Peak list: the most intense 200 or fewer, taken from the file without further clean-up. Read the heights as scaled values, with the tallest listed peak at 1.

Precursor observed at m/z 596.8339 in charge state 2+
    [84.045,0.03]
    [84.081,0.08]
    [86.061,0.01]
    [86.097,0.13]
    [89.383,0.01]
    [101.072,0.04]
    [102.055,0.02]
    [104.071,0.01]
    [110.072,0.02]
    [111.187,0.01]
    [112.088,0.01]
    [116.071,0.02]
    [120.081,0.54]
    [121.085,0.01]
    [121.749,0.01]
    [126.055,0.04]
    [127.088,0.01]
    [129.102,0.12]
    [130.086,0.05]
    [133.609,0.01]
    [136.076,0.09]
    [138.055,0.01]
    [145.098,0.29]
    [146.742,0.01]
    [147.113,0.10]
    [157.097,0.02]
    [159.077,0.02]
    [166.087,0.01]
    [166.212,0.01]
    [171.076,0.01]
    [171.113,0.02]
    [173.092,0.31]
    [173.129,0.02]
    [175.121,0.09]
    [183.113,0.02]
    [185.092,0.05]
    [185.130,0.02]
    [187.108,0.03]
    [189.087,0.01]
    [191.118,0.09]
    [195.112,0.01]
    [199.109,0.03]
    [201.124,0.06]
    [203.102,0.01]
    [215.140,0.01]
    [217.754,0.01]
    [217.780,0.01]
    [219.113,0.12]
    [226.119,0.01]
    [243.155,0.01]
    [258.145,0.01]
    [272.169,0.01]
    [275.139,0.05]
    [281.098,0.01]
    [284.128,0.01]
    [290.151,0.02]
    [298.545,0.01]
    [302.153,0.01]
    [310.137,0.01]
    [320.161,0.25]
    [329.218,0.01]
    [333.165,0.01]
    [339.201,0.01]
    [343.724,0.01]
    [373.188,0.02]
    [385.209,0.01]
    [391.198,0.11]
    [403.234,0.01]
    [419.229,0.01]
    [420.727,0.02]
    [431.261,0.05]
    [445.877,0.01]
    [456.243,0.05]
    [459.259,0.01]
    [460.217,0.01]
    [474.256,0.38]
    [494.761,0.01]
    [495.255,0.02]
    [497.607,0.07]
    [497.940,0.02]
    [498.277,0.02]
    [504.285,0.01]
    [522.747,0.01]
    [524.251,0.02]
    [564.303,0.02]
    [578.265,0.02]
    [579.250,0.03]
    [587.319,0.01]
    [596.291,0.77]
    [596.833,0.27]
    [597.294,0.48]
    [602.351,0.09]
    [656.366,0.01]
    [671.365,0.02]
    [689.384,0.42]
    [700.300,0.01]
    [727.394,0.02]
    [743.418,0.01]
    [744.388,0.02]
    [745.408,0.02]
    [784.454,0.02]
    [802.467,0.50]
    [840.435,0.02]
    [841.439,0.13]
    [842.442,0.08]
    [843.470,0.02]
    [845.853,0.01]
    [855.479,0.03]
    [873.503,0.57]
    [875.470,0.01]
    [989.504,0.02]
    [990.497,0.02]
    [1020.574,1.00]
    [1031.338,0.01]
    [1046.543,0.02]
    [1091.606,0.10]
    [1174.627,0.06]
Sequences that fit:
  TAFALSKPTEK	0.99
Modifications: none; Elemental formula: C54H89N13O17; Theoretical neutral mass: 1191.6499 Da; Source protein: Calumenin (CALU, O43852); Location: 14-24; Species: Homo sapiens
Fragment ions:
imm(E-H2O) 84.05
imm(K-NH3) 84.08
imm(L/I) 86.10
imm(E) 102.06
imm(F) 120.08
imm(F) 13C 121.09
y1-H2O 129.10
y1-NH3 130.09
a2 145.10
y1 147.11
internal PT-CO 171.11
b2 173.09
internal LS-CO 173.13
internal LS-H2O 183.11
internal AL 185.13
internal AF-CO 191.12
internal PT 199.11
internal LS 201.12
internal AF 219.11
y2-H2O 258.15
internal AFA 290.15
b3-H2O 302.15
b3 320.16
internal LSK 329.22
b4-H2O 373.19
b4 391.20
internal AFAL 403.23
internal FALS 419.23
y4-H2O 456.24
b9^2 459.26
y4 474.26
b5 504.29
parent^2 596.83
y5 602.35
y6 689.38
y7-H2O 784.45
y7 802.47
y8 873.50
y9 1020.57
y10 1091.61

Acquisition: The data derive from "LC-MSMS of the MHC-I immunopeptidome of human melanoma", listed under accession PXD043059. Sample organism: Homo sapiens. Sample details: extract: MHC class I immunoprecipitated peptides. The peptides were analyzed without enzymatic digestion. Measured on orbitrap.